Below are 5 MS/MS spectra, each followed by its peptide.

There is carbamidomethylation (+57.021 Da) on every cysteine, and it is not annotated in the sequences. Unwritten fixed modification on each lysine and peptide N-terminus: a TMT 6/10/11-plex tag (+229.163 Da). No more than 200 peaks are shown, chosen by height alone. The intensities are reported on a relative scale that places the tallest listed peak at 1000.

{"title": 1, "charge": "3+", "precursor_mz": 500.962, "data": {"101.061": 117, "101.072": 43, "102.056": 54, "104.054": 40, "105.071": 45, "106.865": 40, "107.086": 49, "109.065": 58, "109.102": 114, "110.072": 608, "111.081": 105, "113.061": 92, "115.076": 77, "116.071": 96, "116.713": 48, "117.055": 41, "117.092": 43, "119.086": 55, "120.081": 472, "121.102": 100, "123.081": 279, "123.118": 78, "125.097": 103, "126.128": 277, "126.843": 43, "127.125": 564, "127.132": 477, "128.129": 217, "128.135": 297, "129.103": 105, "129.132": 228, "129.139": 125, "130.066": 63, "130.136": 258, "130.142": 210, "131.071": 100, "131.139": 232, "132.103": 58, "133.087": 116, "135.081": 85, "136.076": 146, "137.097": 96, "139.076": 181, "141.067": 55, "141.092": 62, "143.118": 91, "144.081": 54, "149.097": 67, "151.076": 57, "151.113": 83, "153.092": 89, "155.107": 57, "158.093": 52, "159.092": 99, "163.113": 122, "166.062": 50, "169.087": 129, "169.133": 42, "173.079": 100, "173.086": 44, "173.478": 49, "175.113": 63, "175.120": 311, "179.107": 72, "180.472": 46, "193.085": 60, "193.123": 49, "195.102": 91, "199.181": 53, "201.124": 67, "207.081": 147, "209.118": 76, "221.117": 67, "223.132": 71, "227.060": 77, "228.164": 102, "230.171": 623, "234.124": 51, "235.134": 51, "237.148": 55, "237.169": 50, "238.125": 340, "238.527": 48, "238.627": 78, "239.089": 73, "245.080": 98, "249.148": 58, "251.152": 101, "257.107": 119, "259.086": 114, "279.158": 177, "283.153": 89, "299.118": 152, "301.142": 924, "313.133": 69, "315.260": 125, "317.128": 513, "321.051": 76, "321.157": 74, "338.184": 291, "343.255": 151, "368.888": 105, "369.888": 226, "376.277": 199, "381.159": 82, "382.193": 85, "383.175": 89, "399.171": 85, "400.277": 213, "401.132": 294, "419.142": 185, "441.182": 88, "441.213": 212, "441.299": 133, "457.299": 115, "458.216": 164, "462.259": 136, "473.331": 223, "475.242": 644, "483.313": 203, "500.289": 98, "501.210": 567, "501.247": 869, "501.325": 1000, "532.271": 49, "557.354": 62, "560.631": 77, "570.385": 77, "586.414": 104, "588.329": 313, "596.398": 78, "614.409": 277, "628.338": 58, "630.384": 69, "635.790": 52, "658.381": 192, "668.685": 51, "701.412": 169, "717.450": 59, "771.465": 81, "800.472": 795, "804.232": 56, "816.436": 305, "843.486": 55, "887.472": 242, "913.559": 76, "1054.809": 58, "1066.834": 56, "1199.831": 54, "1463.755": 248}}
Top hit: IGTIADLIHYR (very strong)
Modified residues: only the fixed ones
Bond coverage: 9 of 10
Peak assignments: 110.072 [imm(H)]; 126.128 [reporter]; 127.125 [reporter]; 127.132 [reporter]; 128.129 [reporter]; 128.135 [reporter]; 129.132 [reporter]; 129.139 [reporter]; 130.136 [reporter]; 130.142 [reporter]; 131.139 [reporter]; 136.076 [imm(Y)]; 158.093 [y1-NH3]; 175.120 [y1]; 230.171 [cleaved tag]; 238.125 [y3++]; 238.627 [y3++ iso1]; 315.260 [a1]; 321.157 [y2-NH3]; 338.184 [y2]; 343.255 [b1]; 400.277 [b2]; 458.216 [y3-NH3]; 473.331 [a3]; 475.242 [y3]; 483.313 [b3-H2O]; 586.414 [a4]; 588.329 [y4]; 596.398 [b4-H2O]; 614.409 [b4]; 701.412 [y5]; 800.472 [b6]; 816.436 [y6]; 887.472 [y7]; 913.559 [b7]

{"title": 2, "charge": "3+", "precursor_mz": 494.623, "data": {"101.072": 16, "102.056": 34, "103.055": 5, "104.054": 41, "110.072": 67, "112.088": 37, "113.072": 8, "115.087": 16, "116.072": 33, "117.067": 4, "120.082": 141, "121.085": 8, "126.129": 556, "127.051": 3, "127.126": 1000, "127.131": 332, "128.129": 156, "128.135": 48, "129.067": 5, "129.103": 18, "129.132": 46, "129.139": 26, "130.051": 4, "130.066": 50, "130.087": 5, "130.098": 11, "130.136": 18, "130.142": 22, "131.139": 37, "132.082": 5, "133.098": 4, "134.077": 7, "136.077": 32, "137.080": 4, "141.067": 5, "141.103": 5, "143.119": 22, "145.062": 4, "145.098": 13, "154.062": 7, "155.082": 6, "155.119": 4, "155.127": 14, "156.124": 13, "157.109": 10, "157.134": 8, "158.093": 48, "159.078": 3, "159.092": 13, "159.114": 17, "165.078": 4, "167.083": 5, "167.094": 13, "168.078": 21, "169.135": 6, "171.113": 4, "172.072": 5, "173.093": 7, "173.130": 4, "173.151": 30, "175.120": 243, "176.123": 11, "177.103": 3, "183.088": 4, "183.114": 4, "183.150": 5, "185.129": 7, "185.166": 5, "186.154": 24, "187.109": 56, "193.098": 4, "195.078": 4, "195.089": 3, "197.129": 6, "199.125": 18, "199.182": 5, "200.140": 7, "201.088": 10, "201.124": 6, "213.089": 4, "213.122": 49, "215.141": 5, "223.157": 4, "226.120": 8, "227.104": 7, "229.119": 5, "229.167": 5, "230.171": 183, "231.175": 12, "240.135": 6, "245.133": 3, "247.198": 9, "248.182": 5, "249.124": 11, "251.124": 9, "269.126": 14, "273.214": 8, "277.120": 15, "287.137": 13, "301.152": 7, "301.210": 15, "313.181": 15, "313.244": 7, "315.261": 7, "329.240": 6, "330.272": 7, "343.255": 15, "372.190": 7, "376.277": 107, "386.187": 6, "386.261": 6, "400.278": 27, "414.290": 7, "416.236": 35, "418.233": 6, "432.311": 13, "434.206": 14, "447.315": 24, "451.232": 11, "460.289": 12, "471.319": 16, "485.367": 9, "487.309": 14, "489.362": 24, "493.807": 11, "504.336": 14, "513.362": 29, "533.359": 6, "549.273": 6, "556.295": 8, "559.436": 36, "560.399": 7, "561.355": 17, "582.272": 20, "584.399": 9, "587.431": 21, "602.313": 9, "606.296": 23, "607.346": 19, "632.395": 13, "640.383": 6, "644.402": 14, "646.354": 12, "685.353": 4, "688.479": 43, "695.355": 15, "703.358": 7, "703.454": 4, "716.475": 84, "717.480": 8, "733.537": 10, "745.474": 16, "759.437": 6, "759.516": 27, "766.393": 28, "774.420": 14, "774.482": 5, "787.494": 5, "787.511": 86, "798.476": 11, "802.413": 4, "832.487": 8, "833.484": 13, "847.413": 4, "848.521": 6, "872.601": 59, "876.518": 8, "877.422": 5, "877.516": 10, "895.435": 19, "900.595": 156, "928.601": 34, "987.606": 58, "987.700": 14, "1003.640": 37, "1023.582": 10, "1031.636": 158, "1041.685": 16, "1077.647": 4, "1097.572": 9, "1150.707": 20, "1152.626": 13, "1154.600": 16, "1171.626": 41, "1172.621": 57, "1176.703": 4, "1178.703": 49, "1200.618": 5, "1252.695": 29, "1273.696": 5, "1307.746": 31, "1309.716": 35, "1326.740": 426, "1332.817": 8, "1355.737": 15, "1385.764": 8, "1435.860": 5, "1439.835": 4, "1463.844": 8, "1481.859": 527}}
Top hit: KEALMFER (very strong)
Modified residues: only the fixed ones
Bond coverage: 7 of 7
From protein: Small ribosomal subunit protein uS2 (rpsB, Q0KA16)
Peak assignments: 102.056 [imm(E)]; 104.054 [imm(M)]; 112.088 [imm(R-NH3)]; 120.082 [imm(F)]; 121.085 [imm(F) iso1]; 126.129 [reporter]; 127.126 [reporter]; 127.131 [reporter]; 128.129 [reporter]; 128.135 [reporter]; 129.132 [reporter]; 129.139 [reporter]; 130.136 [reporter]; 130.142 [reporter]; 131.139 [reporter]; 157.109 [y1-H2O]; 158.093 [y1-NH3]; 175.120 [y1]; 176.123 [y1 iso1]; 226.120 [y3++]; 230.171 [cleaved tag]; 231.175 [cleaved tag iso1]; 287.137 [y2-NH3]; 434.206 [y3-NH3]; 451.232 [y3]; 559.436 [a1]; 582.272 [y4]; 587.431 [b1]; 688.479 [a2]; 695.355 [y5]; 716.475 [b2]; 717.480 [b2 iso1]; 759.516 [a3]; 766.393 [y6]; 787.511 [b3]; 872.601 [a4]; 877.422 [y7-H2O]; 895.435 [y7]; 900.595 [b4]; 1003.640 [a5]; 1031.636 [b5]; 1150.707 [a6]; 1178.703 [b6]; 1307.746 [b7]; 1481.859 [parent]

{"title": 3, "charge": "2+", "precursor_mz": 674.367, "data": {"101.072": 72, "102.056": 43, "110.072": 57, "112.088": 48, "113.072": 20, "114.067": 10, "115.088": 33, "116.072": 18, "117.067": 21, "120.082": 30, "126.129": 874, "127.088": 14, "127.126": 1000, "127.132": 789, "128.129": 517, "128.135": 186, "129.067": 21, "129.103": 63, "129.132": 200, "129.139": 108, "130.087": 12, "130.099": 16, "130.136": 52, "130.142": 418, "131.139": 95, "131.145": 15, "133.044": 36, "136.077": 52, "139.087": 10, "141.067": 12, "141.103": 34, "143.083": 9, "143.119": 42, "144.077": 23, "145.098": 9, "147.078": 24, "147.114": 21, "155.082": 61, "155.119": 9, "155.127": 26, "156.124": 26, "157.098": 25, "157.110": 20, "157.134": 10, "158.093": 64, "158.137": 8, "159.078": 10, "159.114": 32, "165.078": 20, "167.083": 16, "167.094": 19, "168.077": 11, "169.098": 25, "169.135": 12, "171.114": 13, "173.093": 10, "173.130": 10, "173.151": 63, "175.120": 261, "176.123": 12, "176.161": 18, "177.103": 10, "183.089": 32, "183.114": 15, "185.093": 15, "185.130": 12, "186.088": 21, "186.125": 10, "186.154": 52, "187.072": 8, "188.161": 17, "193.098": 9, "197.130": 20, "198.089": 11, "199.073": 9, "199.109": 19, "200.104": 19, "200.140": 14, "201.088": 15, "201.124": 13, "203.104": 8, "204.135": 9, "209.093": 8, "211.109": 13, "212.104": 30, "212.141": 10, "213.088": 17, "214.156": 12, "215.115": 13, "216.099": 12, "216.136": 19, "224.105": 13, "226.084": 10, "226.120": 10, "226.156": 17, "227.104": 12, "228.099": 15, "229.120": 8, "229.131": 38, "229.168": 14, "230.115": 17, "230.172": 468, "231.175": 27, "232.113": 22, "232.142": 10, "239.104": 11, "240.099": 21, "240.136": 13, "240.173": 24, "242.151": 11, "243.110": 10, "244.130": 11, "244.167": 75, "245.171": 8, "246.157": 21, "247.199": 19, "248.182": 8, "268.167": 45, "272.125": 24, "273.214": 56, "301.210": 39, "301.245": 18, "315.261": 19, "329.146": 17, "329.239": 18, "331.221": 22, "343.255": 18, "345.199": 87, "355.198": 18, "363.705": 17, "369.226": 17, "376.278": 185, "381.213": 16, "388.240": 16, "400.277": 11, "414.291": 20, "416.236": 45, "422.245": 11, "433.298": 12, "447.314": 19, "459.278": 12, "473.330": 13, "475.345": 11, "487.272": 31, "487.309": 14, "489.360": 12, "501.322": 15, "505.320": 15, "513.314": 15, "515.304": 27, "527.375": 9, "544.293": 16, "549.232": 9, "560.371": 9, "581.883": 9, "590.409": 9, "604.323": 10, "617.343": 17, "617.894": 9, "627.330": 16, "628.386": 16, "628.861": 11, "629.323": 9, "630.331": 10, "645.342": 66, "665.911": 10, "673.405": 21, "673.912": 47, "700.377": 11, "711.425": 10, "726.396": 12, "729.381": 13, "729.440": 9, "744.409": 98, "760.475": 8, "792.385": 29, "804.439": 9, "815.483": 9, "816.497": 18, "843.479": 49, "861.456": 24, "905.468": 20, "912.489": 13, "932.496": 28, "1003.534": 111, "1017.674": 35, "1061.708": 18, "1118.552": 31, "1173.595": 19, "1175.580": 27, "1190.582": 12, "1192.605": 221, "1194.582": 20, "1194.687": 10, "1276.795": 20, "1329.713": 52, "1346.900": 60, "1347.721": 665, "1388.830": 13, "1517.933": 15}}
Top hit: DAAGTVVCVAR (very strong)
Modified residues: only the fixed ones
Bond coverage: 9 of 10
From protein: PaaI family thioesterase (H16_A0241, Q0KF28)
Peak assignments: 112.088 [imm(R-NH3)]; 126.129 [reporter]; 127.126 [reporter]; 127.132 [reporter]; 128.129 [reporter]; 128.135 [reporter]; 129.132 [reporter]; 129.139 [reporter]; 130.136 [reporter]; 130.142 [reporter]; 131.139 [reporter]; 131.145 [reporter]; 133.044 [imm(C(cam))]; 157.110 [y1-H2O]; 158.093 [y1-NH3]; 175.120 [y1]; 176.123 [y1 iso1]; 200.104 [int AAG]; 212.104 [int AGT-H2O]; 229.131 [y2-NH3]; 230.115 [int AGT]; 230.172 [cleaved tag]; 231.175 [cleaved tag iso1]; 246.157 [y2]; 345.199 [b1]; 388.240 [a2]; 416.236 [b2]; 459.278 [a3]; 487.272 [b3]; 544.293 [b4]; 604.323 [y5]; 617.343 [a5]; 627.330 [b5-H2O]; 645.342 [b5]; 726.396 [b6-H2O]; 744.409 [b6]; 804.439 [y7]; 815.483 [a7]; 843.479 [b7]; 861.456 [y8]; 932.496 [y9]; 1003.534 [y10]; 1173.595 [b10]; 1347.721 [parent]

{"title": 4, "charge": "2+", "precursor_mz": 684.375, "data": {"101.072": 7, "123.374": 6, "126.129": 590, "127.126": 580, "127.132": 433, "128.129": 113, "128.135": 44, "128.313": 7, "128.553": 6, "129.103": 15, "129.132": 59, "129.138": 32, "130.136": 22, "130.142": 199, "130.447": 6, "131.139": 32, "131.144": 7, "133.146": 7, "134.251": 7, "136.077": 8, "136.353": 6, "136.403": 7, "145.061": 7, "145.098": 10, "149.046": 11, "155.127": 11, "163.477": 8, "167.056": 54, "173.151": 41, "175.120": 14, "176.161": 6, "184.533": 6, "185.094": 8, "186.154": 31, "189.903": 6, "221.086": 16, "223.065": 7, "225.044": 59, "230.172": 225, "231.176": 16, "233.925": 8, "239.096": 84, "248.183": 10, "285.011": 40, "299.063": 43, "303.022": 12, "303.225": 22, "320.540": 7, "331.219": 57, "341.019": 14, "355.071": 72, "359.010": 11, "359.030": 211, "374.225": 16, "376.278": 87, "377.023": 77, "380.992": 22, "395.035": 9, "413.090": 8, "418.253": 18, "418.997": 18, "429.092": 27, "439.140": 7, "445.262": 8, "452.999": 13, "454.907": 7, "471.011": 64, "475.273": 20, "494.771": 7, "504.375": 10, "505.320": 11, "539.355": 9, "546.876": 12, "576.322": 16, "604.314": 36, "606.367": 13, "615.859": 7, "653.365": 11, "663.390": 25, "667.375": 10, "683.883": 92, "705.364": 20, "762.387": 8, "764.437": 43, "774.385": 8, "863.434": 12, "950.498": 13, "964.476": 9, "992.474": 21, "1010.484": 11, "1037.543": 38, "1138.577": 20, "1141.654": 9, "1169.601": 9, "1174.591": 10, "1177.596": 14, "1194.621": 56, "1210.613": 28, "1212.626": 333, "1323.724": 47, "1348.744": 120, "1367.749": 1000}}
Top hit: TSGETGTEK (strong)
Modified residues: only the fixed ones
Bond coverage: 8 of 8
From protein: ABC transporter permease (H16_A2257, Q0K9G7)
Peak assignments: 126.129 [reporter]; 127.126 [reporter]; 127.132 [reporter]; 128.129 [reporter]; 128.135 [reporter]; 129.132 [reporter]; 129.138 [reporter]; 130.136 [reporter]; 130.142 [reporter]; 131.139 [reporter]; 131.144 [reporter]; 230.172 [cleaved tag]; 231.176 [cleaved tag iso1]; 303.225 [a1]; 331.219 [b1]; 376.278 [y1]; 418.253 [b2]; 475.273 [b3]; 505.320 [y2]; 576.322 [a4]; 604.314 [b4]; 606.367 [y3]; 663.390 [y4]; 705.364 [b5]; 762.387 [b6]; 764.437 [y5]; 863.434 [b7]; 950.498 [y7]; 964.476 [a8]; 992.474 [b8]; 1037.543 [y8]; 1367.749 [parent]

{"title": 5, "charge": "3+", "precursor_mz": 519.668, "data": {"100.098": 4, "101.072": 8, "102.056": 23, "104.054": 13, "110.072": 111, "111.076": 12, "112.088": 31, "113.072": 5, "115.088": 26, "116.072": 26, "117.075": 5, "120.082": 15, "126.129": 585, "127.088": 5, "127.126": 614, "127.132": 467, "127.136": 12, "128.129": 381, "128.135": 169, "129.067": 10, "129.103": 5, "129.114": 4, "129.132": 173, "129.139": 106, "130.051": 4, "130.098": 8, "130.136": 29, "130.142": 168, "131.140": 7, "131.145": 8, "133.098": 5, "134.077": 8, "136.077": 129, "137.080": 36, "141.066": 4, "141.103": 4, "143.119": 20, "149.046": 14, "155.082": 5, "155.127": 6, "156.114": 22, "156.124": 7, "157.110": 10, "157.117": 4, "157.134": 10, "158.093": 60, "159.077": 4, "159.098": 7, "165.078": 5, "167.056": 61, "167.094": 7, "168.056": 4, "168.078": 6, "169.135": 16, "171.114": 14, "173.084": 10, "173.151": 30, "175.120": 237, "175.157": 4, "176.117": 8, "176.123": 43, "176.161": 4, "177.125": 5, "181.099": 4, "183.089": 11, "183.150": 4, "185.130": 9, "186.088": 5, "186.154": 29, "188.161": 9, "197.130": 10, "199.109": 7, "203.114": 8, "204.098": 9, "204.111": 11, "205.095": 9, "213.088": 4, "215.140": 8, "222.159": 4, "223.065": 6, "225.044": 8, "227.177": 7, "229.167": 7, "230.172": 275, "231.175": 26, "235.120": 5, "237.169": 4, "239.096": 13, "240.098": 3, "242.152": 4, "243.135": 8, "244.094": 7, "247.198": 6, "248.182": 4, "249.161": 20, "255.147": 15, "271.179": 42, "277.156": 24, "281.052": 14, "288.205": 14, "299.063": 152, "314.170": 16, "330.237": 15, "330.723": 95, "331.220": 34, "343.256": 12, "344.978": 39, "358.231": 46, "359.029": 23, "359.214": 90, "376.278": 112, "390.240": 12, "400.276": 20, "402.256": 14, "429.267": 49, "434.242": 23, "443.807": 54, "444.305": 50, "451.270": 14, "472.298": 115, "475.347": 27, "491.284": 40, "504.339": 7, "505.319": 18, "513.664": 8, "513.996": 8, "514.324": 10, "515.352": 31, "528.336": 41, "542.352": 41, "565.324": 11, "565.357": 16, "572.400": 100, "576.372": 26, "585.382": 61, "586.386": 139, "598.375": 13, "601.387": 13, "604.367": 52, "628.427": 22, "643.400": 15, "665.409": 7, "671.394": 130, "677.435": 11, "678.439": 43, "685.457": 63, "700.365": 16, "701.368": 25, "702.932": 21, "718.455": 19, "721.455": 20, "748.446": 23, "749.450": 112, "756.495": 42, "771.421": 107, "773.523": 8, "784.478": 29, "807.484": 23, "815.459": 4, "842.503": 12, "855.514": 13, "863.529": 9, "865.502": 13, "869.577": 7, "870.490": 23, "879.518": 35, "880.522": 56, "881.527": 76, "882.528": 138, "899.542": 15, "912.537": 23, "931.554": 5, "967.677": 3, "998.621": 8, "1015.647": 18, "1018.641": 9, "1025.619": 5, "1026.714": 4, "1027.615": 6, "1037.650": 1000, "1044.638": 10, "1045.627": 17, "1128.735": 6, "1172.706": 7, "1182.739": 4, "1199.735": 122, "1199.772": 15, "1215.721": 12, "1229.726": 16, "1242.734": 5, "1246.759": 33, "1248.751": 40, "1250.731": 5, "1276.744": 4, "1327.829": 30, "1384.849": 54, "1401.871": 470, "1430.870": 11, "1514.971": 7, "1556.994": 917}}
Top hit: QALELAGLRK (strong)
Modified residues: only the fixed ones
Bond coverage: 9 of 9
From protein: Response regulator (H16_A3117, Q0K729)
Peak assignments: 101.072 [imm(Q)]; 102.056 [imm(E)]; 112.088 [imm(R-NH3)]; 126.129 [reporter]; 127.126 [reporter]; 127.132 [reporter]; 127.136 [reporter]; 128.129 [reporter]; 128.135 [reporter]; 129.114 [imm(R)]; 129.132 [reporter]; 129.139 [reporter]; 130.136 [reporter]; 130.142 [reporter]; 131.140 [reporter]; 131.145 [reporter]; 230.172 [cleaved tag]; 231.175 [cleaved tag iso1]; 330.237 [a1]; 358.231 [b1]; 376.278 [y1]; 429.267 [b2]; 443.807 [y6++]; 444.305 [y6++ iso1]; 513.664 [parent-H2O+++]; 513.996 [parent-H2O+++ iso1]; 515.352 [y2-NH3]; 542.352 [b3]; 643.400 [a4]; 671.394 [b4]; 685.457 [y4-NH3]; 756.495 [y5-NH3]; 773.523 [y5]; 784.478 [b5]; 855.514 [b6]; 869.577 [y6-NH3]; 912.537 [b7]; 998.621 [y7-NH3]; 1015.647 [y7]; 1025.619 [b8]; 1128.735 [y8]; 1182.739 [y9-NH3]; 1199.772 [y9]; 1556.994 [parent]

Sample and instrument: organism=Cupriavidus necator H16. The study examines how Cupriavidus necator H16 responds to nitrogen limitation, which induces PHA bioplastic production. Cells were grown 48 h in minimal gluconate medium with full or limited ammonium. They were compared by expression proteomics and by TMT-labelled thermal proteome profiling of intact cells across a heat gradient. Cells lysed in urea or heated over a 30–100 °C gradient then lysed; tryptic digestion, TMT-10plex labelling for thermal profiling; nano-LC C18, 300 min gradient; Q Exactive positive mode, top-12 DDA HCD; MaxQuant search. Protease for the digest: trypsin. MS used: Q Exactive. Processing: isotope clusters collapsed and converted to charge 1; other peaks left as measured.